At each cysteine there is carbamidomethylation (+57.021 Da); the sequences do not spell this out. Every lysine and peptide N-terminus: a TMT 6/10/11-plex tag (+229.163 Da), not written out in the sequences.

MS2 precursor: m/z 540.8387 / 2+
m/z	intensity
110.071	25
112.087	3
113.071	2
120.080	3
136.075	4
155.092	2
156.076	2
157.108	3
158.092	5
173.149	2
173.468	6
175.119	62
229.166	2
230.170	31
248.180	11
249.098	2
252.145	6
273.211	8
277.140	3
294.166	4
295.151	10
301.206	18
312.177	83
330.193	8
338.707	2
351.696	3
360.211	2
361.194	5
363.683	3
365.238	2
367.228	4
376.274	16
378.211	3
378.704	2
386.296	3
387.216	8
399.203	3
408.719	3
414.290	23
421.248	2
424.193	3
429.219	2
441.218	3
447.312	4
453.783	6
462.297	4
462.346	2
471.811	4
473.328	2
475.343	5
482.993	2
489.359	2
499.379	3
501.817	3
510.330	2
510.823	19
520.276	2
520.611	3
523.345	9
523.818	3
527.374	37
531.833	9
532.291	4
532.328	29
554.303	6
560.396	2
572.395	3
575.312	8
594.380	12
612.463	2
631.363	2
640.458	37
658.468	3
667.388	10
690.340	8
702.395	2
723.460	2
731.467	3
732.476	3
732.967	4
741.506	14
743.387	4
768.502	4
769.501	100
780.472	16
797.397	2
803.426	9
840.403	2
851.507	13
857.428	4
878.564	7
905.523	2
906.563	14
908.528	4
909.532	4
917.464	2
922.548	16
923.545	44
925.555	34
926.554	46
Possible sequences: {"ALLLEHR": "99%"}
Error: -2.4 ppm | Matched intensity: 58% | Bonds covered: 6 of 6 | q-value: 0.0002 | Measured neutral mass: 1079.663 Da | Residues the ladder does not order: none
Fragment matches:
ion	m/z
Imm-H	110.07
Imm-R-NH3	112.09
y1-H2O	157.11
y1-NH3	158.09
y1	175.12
cleaved tag	230.17
a1	273.21
y2-H2O	294.17
y2-NH3	295.15
b1	301.21
y2	312.18
a2	386.30
b2	414.29
y3-NH3	424.19
y3	441.22
b6(2+)	453.78
a3	499.38
b3	527.37
precursor-H2O(2+)	531.83
precursor-NH3(2+)	532.33
y4	554.30
a4	612.46
b4	640.46
y5	667.39
a5	741.51
b5	769.50
y6	780.47
a6	878.56
b6	906.56

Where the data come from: Taxon: Thermochaetoides thermophila. Sample details: strain: CGMCC 3.17990; material: mycelium; medium: CCM medium; time: 3 days growth; temperature: 30, 50 and 55 °C mixed in one TMT set; fraction: 14. Proteolytic enzyme: trypsin. Peptides were fragmented with HCD and the spectra were recorded on Q Exactive Plus.